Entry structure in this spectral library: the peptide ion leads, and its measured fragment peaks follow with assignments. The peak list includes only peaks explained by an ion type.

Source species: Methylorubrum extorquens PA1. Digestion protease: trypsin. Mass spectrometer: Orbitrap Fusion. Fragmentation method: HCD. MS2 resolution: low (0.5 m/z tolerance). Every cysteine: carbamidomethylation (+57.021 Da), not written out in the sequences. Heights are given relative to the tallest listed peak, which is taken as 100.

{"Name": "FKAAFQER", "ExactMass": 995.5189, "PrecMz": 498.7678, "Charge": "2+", "masses": [849.6, 722.3, 721.4, 704.3, 651.4, 650.4, 579.2, 425.3, 418.2, 390.3, 347.2, 276.2, 259.2, 175.1], "heights": [5, 40, 100, 3, 7, 34, 11, 25, 2, 3, 3, 18, 5, 15], "label": ["y7", "y6 iso1", "y6", "y6-NH3", "y5 iso1", "y5", "y4", "y7++", "b4", "a4", "b3", "b2", "b2-NH3", "y1"]}
Chance of being right: 99%